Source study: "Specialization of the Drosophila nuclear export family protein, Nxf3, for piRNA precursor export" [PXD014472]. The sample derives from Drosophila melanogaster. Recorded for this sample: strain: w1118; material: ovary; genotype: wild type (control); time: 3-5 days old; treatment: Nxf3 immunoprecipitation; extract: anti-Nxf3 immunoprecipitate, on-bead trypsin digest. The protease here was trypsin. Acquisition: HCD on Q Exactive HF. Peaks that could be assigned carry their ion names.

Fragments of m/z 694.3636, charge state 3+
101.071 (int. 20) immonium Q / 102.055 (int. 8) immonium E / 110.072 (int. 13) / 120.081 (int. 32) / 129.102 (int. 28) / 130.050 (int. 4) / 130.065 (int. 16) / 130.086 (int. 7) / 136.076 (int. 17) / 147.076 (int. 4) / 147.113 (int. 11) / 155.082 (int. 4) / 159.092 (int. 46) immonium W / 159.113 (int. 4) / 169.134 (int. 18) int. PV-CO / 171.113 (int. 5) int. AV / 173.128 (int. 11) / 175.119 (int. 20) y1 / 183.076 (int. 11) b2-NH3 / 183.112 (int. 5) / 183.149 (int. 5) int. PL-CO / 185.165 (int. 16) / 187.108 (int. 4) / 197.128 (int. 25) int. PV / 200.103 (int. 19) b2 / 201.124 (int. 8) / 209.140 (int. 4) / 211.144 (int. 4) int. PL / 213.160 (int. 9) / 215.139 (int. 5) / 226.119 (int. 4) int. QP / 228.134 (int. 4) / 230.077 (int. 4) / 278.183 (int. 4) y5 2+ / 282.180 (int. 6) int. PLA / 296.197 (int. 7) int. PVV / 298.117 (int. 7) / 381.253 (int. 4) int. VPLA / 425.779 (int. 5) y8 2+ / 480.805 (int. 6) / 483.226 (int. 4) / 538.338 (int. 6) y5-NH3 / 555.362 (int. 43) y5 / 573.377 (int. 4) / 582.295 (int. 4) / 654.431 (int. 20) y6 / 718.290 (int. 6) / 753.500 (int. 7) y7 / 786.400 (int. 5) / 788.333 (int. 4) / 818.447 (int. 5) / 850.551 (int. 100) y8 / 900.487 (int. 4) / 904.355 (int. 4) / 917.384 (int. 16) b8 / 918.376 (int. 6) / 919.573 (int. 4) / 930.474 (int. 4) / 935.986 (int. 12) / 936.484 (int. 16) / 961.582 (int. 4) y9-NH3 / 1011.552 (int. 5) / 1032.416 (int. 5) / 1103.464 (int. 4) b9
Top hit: AQSEKDEEWQPVVPLAVR (0.99)
Calculated monoisotopic mass: 2080.0589 Da; Matched intensity: 57%; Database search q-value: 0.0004; Organism: Drosophila melanogaster; Stretches of unproven order: A1-Q2, S3-E8, P14-V17